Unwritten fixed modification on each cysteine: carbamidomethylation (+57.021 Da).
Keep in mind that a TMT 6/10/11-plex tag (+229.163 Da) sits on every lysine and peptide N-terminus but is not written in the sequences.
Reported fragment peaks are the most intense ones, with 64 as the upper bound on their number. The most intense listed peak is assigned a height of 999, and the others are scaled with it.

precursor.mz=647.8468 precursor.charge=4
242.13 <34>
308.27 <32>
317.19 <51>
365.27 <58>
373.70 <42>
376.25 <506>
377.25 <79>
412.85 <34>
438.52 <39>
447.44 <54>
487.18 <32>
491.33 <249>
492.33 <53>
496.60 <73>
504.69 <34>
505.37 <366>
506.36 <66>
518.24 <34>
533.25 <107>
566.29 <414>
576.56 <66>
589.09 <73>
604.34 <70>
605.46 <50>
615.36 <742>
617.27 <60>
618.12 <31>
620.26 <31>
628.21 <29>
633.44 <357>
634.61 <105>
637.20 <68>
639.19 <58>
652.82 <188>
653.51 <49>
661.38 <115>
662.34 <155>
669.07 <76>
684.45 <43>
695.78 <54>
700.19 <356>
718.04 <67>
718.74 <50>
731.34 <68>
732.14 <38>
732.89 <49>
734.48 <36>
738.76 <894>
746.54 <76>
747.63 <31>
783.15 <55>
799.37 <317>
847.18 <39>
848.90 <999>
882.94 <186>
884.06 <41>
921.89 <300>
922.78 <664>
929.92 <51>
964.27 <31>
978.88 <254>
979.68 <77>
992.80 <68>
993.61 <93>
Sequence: RQAFTPSSTMMEVFLQEK [99%]
PTMs: only the fixed ones
Elemental formula: C109[13C]8H188N26[15N]2O33S2
Calculated monoisotopic mass: 2587.3544 Da
Error: +1.4 ppm
Share of listed intensity explained: 38%
Species: Homo sapiens
Precursor neutral mass: 2587.358 Da
Residues the ladder does not order: R1-M10, M11-E12
Fragment matches:
242.13 <34> n/a
308.27 <32> n/a
317.19 <51> n/a
365.27 <58> n/a
373.70 <42> n/a
376.25 <506> y1
377.25 <79> y1 isotope
412.85 <34> n/a
438.52 <39> n/a
447.44 <54> n/a
487.18 <32> n/a
491.33 <249> n/a
492.33 <53> n/a
496.60 <73> n/a
504.69 <34> n/a
505.37 <366> y2
506.36 <66> y2 isotope
518.24 <34> n/a
533.25 <107> n/a
566.29 <414> n/a
576.56 <66> n/a
589.09 <73> n/a
604.34 <70> n/a
605.46 <50> n/a
615.36 <742> n/a
617.27 <60> n/a
618.12 <31> n/a
620.26 <31> n/a
628.21 <29> n/a
633.44 <357> y3
634.61 <105> y3 isotope
637.20 <68> n/a
639.19 <58> n/a
652.82 <188> n/a
653.51 <49> n/a
661.38 <115> n/a
662.34 <155> n/a
669.07 <76> b10^2
684.45 <43> n/a
695.78 <54> n/a
700.19 <356> n/a
718.04 <67> n/a
718.74 <50> n/a
731.34 <68> n/a
732.14 <38> n/a
732.89 <49> n/a
734.48 <36> n/a
738.76 <894> n/a
746.54 <76> y4
747.63 <31> y4 isotope
783.15 <55> n/a
799.37 <317> b12^2
847.18 <39> n/a
848.90 <999> b13^2
882.94 <186> n/a
884.06 <41> n/a
921.89 <300> b14^2
922.78 <664> n/a
929.92 <51> n/a
964.27 <31> n/a
978.88 <254> b15^2
979.68 <77> n/a
992.80 <68> n/a
993.61 <93> y15-H2O^2

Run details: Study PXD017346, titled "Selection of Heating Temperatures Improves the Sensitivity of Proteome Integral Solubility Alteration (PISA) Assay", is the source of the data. Biological source: Homo sapiens. Experimental condition: material: cell line lysate. Digestion protease: trypsin. Which instrument and fragmentation? Orbitrap Fusion and CID. Fragment tolerance: 0.5 m/z.